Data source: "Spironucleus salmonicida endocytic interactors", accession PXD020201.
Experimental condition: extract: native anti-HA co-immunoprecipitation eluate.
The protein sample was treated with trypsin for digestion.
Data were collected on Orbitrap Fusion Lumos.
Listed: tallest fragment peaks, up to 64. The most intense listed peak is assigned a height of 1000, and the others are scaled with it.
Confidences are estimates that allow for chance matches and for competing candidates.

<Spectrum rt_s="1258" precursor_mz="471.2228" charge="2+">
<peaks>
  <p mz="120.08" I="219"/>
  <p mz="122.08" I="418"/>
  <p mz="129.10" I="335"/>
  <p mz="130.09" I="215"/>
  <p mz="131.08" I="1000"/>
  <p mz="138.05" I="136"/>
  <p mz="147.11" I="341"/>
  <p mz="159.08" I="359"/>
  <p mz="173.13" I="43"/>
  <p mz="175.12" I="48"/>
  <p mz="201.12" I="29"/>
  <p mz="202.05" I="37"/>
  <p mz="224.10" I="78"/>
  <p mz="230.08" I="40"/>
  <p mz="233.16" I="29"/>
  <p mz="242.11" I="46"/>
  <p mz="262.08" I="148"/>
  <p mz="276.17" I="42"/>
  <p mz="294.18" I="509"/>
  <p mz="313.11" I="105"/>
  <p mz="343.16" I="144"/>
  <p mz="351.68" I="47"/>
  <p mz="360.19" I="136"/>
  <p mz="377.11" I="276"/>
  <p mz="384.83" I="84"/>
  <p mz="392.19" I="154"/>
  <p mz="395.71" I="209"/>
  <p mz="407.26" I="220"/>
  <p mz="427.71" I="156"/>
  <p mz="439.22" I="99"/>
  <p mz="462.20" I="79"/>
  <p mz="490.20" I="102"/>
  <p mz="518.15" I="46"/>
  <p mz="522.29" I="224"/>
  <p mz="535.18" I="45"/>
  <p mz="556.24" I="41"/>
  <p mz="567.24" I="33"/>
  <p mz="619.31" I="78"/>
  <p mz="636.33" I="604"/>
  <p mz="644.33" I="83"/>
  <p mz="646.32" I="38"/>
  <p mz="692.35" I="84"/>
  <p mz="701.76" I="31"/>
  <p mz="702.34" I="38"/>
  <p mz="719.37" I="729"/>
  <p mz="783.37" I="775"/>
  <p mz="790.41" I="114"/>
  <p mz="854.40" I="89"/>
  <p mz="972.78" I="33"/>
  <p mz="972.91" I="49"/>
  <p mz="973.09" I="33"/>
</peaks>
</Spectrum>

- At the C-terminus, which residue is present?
  Lysine, written K.

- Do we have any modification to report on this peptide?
  Yes. To be listed: oxidation on M3.

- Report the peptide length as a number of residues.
  8 residues in total.

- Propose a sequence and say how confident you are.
  SAM(ox)NDLFK (99%)

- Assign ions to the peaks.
  a2 131.08; y6 783.37; y6-CH4SO 719.37; y5 636.33; y2 294.18; b2 159.08; y1 147.11; y1-H2O 129.10; internal-M(ox)ND 377.11; y4 522.29; y3 407.26; F immonium 120.08; y1-NH3 130.09; y7-CH4SO++ 395.71; y7++ 427.71; y6++ 392.19; internal-M(ox)N 262.08; internal-NDL 343.16; y6-CH4SO++ 360.19; y7-CH4SO 790.41; internal-M(ox)NDL 490.20; prec-CH4SO++ 439.22; y7 854.40; y5-NH3 619.31; b3-CH4SO 242.11; b5-NH3 518.15; b5 535.18; y2-H2O 276.17; internal-ND 230.08

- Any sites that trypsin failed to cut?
  None.

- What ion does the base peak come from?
  The peak at m/z 131.08 belongs to a2, i.e. the first 2 residues (SA), charge 1+, minus CO.